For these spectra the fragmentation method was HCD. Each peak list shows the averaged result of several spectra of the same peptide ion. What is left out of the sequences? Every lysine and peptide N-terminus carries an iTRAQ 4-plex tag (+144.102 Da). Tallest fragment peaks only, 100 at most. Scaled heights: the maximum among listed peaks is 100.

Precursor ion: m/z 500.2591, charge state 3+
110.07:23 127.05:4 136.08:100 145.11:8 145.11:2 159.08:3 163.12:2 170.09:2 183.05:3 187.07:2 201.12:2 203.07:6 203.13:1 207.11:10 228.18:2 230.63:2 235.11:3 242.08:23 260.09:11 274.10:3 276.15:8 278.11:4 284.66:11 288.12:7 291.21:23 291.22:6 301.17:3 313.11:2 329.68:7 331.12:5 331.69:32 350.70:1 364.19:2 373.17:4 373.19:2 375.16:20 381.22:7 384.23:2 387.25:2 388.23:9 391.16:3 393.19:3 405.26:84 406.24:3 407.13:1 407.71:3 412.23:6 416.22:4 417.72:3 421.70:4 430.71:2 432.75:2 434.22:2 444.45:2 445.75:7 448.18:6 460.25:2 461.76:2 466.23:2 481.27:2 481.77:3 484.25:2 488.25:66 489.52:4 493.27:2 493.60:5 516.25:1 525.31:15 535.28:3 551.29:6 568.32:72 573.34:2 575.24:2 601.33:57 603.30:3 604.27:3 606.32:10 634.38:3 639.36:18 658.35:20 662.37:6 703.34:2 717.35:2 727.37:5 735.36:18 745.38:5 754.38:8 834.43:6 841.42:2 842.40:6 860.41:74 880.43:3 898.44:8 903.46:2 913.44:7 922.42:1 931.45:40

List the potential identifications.
DDIIGSDAYNK (confidence 0.99)

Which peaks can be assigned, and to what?
y1+ = 291.21, y2+ = 405.26, y2++ = 203.13, y3+ = 568.32, y3++ = 284.66, y4+ = 639.36, y5+ = 754.38, y6+ = 841.42, y7+ = 898.44, b2+ = 375.16, b3+ = 488.25, b4+ = 601.33, b5+ = 658.35, b6+ = 745.38, b7+ = 860.41, b8+ = 931.45, y2-H2O+ = 387.25, y2-NH3+ = 388.23, y3-NH3+ = 551.29, y3-NH3++ = 276.15, y7-H2O+ = 880.43, b6-H2O+ = 727.37, b7-H2O+ = 842.40, b8-H2O+ = 913.44, a3+ = 460.25, a4+ = 573.34, a8+ = 903.46, internal DA-CO = 159.08, internal DA = 187.07, internal SD = 203.07, internal AY-CO = 207.11, internal AY = 235.11, internal GSD-H2O = 242.08, internal GSD = 260.09, internal SDA = 274.10, internal YN = 278.11, internal GSDA = 331.12, internal IGSD = 373.17, Imm-Y = 136.08, intact tag = 145.11

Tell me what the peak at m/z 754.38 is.
Peak m/z 754.38 -> y5+: the last 5 residues (DAYNK), charge 1+.

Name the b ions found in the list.
b2, b3, b4, b5, b6, b7 and b8.

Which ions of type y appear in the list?
y1, y2, y3, y4, y5, y6 and y7.